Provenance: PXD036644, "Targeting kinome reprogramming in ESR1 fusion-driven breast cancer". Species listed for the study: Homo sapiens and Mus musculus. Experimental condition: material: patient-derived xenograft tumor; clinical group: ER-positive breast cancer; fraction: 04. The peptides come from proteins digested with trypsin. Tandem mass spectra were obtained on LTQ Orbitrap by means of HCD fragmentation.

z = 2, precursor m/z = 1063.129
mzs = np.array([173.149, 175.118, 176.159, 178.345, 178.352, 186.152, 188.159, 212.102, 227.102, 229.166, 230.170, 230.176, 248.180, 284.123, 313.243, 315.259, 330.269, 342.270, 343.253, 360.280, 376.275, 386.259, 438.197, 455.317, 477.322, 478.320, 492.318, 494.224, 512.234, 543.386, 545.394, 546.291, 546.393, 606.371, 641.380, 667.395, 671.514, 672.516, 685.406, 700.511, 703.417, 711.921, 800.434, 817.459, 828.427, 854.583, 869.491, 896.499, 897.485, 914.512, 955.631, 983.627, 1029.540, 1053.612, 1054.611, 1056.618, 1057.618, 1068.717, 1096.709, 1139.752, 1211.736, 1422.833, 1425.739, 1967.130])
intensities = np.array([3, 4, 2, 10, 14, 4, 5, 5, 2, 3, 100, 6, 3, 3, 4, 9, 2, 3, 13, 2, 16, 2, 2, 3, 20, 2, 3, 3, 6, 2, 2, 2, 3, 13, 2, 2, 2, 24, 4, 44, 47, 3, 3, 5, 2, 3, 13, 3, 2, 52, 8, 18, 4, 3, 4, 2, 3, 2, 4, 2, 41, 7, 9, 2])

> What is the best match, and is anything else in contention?
[TMT6plex]-LK[TMT6plex]PGEIDPNPETK[TMT6plex] 0.99

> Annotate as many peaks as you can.
| m/z | ion |
|---|---|
| 212.10 | int PN |
| 227.10 | int PE |
| 230.17 | intact tag |
| 284.12 | int PGE |
| 315.26 | a1 |
| 343.25 | b1 |
| 376.28 | y1 |
| 438.20 | int PNPE |
| 455.32 | int K[TMT6plex]P |
| 477.32 | y2 |
| 512.23 | int PGEID |
| 606.37 | y3 |
| 641.38 | int K[TMT6plex]PGE |
| 672.52 | a2 |
| 685.41 | y4-18 |
| 700.51 | b2 |
| 703.42 | y4 |
| 711.92 | b9^2+ |
| 800.43 | y5-17 |
| 817.46 | y5 |
| 854.58 | b4 |
| 896.50 | y6-18 |
| 897.49 | y6-17 |
| 914.51 | y6 |
| 955.63 | a5 |
| 983.63 | b5 |
| 1029.54 | y7 |
| 1054.61 | precursor-17^2+ |
| 1068.72 | a6 |
| 1096.71 | b6 |
| 1211.74 | b7 |
| 1422.83 | b9 |
| 1425.74 | y11 |

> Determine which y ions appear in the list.
y1, y2, y3, y4, y5, y6, y7 and y11.

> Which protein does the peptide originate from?
Cell division cycle 5-like protein (CDC5L, Q99459, Homo sapiens), residues 123 to 135; number of other genes with the same peptide: 6.

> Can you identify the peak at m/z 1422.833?
The peak at m/z 1422.833 is b9: the first 9 residues (LKPGEIDPN), charge 1+.

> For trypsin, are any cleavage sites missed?
No missed sites.